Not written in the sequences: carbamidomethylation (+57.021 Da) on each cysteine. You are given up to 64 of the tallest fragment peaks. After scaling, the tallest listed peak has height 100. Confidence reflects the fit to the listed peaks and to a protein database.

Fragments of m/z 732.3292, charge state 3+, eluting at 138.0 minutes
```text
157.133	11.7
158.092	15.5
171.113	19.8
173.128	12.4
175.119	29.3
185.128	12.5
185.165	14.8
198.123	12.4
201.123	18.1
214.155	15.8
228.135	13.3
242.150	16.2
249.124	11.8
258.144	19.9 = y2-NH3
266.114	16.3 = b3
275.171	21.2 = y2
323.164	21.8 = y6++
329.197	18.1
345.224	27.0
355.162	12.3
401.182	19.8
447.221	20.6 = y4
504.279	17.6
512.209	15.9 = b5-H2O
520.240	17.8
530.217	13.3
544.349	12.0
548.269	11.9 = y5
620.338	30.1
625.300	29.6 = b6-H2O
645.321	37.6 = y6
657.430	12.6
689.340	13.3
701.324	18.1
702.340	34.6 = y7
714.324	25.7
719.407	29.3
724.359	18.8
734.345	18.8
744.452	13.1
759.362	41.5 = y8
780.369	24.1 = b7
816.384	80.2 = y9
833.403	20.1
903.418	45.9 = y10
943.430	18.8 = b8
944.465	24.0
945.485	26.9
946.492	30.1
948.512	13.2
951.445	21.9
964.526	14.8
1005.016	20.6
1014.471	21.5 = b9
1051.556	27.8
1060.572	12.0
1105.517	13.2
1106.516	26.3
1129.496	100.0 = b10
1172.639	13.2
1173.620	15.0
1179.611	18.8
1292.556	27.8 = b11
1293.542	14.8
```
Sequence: (-17.03)-QGPYTLHYADYSGGGPTGDQK
Chance of being right: 99%
Not ruled out: none in contention
Modified residues: cyclisation to pyroglutamate on the N-terminus | Calculated monoisotopic mass: 2193.9603 Da | Precursor error: +2.5 ppm | Backbone bonds with an ion: 13 of 20

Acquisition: Recorded for this sample: organism: Synechococcus; treatment: cyanophage infection. Proteolytic enzyme: trypsin. Mass spectrometer: Q Exactive. Fragmentation method: HCD.